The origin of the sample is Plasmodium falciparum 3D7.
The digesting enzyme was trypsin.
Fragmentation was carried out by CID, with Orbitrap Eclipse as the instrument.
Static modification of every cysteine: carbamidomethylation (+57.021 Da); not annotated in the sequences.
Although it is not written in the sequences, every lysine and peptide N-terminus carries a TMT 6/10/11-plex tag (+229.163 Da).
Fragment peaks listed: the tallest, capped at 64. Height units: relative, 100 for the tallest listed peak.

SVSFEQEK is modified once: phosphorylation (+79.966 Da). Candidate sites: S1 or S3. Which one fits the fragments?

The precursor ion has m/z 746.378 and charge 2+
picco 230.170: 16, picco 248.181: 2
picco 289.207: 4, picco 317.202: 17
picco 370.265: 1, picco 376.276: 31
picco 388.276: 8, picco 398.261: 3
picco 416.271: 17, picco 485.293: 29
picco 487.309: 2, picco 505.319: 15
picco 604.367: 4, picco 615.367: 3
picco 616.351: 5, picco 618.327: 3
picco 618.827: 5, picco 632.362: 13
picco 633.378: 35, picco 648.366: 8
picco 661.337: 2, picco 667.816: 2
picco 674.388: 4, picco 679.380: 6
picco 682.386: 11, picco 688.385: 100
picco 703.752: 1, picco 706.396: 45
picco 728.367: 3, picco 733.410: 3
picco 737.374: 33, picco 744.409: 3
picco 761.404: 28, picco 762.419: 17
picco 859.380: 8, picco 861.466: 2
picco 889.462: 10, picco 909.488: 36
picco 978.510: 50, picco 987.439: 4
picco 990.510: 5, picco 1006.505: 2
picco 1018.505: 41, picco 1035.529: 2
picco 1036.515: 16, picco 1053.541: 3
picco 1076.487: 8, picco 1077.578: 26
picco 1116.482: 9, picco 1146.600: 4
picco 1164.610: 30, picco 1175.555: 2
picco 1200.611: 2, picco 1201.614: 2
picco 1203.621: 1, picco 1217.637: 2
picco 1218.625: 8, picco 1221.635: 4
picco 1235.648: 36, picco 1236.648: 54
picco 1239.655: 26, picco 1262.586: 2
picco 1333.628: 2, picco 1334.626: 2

S3, not S1, is consistent with b1+ at 317.202, b2+ at 416.271 and y6+ at 1076.487. Answer: S3 (SVS[Phospho]FEQEK).

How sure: 0.99
Assignments:
y1+ +K	376.276
y2+ +E	505.319
y3+ +Q	633.378
y4+ +E	762.419
y5+ +F	909.488
y6+ +S[Phospho]	1076.487
y7+ +V	1175.555
b1+ +S	317.202
b2+ +V	416.271
b5+ +S[Phospho]FE	859.380
b6+ +Q	987.439
b7+ +E	1116.482
y2-H2O+	487.309
y3-H2O+	615.367
y3-NH3+	616.351
y4-H2O+	744.409
y6-H3PO4+	978.510
y7-H3PO4+	1077.578
b2-H2O+	398.261
b3-H3PO4+	485.293
b4-H3PO4+	632.362
b5-H3PO4+	761.404
b6-H3PO4+	889.462
b7-H3PO4+	1018.505
a1+	289.207
a2+	388.276
parent-H2O++	737.374
tag ion	230.170